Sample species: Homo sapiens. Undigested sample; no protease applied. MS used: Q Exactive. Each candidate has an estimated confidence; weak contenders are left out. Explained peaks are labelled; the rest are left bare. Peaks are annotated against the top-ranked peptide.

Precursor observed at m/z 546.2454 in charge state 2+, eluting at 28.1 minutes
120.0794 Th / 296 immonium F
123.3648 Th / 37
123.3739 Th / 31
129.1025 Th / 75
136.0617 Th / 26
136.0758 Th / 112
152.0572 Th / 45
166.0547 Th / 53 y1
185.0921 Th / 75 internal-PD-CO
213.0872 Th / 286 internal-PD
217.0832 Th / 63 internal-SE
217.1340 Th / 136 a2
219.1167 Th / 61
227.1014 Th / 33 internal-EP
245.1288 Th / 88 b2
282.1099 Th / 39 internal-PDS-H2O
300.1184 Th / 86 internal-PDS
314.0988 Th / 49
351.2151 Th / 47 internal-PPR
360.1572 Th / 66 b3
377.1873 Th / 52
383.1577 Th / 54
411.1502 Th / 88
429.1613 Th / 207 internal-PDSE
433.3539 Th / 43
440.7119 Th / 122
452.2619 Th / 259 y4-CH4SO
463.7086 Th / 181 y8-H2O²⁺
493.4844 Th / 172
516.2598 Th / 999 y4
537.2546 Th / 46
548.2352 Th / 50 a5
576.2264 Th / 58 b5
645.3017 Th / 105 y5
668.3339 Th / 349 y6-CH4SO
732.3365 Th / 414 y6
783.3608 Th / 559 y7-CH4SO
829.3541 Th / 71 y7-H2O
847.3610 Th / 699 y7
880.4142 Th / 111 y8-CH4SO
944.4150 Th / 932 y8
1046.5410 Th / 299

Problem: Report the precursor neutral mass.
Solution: Result 1090.476 Da; calc: (m/z − 1.00728) × 2.

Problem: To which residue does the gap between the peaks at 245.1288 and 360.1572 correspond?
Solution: The step is 115.0284; aspartate (D) has residue mass 115.0269 and matches it.

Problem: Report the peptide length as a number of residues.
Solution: It contains 9 residues.

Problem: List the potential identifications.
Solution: FPDSEPPRM(ox)
Confidence: 99%

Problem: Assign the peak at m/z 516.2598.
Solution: Assignment for m/z 516.2598: y4, i.e. the last 4 residues (PPRM), charge 1+.